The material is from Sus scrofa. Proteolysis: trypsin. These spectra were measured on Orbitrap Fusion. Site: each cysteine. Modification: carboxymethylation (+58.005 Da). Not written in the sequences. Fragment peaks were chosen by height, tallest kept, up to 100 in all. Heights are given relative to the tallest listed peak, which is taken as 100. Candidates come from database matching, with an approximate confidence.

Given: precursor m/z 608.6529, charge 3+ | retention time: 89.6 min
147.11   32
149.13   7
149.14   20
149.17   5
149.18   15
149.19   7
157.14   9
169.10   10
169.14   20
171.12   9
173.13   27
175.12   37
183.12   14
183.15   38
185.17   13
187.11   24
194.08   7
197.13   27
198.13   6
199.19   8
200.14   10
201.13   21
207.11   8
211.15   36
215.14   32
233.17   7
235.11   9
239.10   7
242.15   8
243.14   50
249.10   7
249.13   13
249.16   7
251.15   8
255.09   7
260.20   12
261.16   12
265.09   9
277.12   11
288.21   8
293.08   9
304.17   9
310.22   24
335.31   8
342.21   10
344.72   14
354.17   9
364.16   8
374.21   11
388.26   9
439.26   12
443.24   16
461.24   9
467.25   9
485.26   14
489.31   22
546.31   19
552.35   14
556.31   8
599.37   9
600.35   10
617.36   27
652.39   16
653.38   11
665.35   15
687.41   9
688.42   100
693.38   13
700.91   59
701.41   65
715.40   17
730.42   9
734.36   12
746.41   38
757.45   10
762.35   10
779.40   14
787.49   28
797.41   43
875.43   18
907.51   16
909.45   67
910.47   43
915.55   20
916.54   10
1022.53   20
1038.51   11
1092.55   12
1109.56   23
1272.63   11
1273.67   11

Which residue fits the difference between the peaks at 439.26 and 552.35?
A difference of 113.09 is observed; it matches leucine or isoleucine (L/I), residue mass 113.08.

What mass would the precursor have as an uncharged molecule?
The neutral mass is 1822.937 Da, from (m/z − 1.00728) × 3.

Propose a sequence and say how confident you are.
IEVPLYSLM(+31.99)EQTQLK
Certainty: highly likely, 90%
Could also be: -

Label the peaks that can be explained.
909.45 y7, 243.14 b2, 746.41 y6, 215.14 a2, 147.11 y1, 617.36 y5, 310.22 internal-VPL, 1109.56 y9, 489.31 y4, 1022.53 y8, 715.40 b6, 552.35 b5, 439.26 b4, 260.20 y2, 374.21 internal-PLY, 1272.63 y10, 342.21 b3, 388.26 y3, 364.16 internal-SLM(+31.99)

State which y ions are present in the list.
y1, y2, y3, y4, y5, y6, y7, y8, y9 and y10.